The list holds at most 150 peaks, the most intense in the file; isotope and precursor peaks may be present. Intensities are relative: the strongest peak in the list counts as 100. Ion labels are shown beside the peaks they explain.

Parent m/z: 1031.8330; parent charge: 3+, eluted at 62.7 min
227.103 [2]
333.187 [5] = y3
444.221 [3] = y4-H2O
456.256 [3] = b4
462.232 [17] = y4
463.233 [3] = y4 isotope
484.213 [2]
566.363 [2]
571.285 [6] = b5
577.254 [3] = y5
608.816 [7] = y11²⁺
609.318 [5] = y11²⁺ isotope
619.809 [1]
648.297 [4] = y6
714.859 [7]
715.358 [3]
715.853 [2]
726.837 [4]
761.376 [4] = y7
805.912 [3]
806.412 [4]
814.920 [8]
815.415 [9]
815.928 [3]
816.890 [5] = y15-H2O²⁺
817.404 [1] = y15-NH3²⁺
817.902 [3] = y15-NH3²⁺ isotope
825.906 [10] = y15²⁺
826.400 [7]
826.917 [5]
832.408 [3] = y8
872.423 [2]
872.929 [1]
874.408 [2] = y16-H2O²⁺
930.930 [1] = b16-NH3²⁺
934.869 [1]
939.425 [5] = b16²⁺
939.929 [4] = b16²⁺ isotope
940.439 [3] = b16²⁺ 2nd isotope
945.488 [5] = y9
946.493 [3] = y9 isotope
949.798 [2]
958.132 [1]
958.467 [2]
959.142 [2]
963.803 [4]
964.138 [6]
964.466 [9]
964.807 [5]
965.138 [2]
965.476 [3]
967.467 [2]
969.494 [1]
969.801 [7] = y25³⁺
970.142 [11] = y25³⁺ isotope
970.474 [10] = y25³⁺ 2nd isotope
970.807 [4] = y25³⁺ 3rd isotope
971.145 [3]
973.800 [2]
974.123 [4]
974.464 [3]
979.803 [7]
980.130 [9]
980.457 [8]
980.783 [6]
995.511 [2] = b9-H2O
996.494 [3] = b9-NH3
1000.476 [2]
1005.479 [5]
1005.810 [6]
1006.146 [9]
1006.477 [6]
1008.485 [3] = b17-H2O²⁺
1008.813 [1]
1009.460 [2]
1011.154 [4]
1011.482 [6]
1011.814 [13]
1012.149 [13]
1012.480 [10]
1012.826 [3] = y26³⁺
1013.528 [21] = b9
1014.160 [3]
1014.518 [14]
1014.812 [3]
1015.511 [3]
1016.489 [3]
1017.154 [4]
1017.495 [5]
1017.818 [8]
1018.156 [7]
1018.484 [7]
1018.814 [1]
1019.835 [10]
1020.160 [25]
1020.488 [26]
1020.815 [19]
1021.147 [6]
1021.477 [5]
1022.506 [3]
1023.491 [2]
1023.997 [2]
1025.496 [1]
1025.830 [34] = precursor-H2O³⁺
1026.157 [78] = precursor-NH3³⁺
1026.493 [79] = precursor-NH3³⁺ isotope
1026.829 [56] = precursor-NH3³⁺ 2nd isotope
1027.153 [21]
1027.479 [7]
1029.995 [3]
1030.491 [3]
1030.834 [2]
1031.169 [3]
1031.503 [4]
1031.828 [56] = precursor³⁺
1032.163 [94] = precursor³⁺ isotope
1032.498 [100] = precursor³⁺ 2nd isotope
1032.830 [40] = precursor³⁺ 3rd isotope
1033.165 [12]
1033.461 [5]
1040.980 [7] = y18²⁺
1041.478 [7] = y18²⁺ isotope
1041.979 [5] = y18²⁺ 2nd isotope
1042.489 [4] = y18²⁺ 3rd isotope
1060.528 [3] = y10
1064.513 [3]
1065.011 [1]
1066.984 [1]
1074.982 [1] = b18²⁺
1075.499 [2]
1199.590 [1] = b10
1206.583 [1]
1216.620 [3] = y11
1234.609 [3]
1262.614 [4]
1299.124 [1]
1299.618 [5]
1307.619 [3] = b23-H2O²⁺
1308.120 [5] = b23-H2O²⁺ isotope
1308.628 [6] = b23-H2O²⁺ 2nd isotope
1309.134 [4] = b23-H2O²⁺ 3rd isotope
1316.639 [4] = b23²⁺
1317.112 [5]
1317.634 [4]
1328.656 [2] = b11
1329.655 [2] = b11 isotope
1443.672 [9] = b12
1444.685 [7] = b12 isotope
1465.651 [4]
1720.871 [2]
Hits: {"GELRDTILDWEDSLPDRDLALADEASR, carrying a sodium ion in place of a proton (+21.982 Da) at an undetermined site": "90%"}
Protein: NAD-dependent protein deacylase sirtuin-6 (SIRT6, Q8N6T7)
Position in protein: 179-205
Species: Homo sapiens

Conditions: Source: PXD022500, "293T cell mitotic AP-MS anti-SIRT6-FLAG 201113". The analysed material came from Homo sapiens. Sample details: strain: HEK293T; material: cells; treatment: paclitaxel (mitotic arrest); time: mitosis; medium: DMEM with 10% fetal bovine serum; extract: anti-FLAG immunoprecipitation, in-gel digest. Digested with trypsin. MS/MS on Q Exactive HF, fragmentation by HCD.